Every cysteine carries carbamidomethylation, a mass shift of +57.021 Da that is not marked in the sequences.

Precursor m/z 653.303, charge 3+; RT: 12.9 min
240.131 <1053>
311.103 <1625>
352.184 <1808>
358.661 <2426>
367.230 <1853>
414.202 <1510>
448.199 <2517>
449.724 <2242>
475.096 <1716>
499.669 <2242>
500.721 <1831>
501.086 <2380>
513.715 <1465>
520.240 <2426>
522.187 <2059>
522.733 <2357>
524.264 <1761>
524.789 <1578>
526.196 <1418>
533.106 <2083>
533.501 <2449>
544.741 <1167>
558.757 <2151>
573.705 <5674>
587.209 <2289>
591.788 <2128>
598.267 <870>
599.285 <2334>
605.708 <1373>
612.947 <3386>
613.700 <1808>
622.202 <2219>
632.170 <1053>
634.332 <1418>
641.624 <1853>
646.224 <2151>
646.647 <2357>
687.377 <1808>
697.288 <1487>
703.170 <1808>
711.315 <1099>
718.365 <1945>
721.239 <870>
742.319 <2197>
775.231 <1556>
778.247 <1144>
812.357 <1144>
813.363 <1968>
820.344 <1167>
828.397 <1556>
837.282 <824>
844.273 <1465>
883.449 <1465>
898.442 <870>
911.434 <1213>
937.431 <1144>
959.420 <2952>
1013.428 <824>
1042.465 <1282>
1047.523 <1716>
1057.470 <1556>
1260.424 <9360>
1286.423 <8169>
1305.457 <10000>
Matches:
1) NSHTGDVTFTALDTGEHR (prob. 0.90)
Mods: none
Bond coverage: 6 of 17
Protein: Protein ERP5 (ERP5, P38819)
Protein positions: 85-102
Protein's organism: Saccharomyces cerevisiae
Order taken from the database: N1-V7, L12-D13, T14-R18
Peak assignments:
| m/z | ion |
|---|---|
| 414.202 | y7++ |
| 449.724 | y8++ |
| 599.285 | y5+ |
| 697.288 | y6-NH3+ |
| 711.315 | b7+ |
| 812.357 | b8+ |
| 898.442 | y8+ |
| 959.420 | b9+ |
| 1042.465 | b10-H2O+ |

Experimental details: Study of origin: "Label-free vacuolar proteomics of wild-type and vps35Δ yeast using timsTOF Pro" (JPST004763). The sample analysed here came from Saccharomyces cerevisiae. Conditions of this sample: strain: BY4741; material: isolated vacuoles; genotype: wild type; time: stationary phase. Enzyme: trypsin. Source instrument: timsTOF Pro.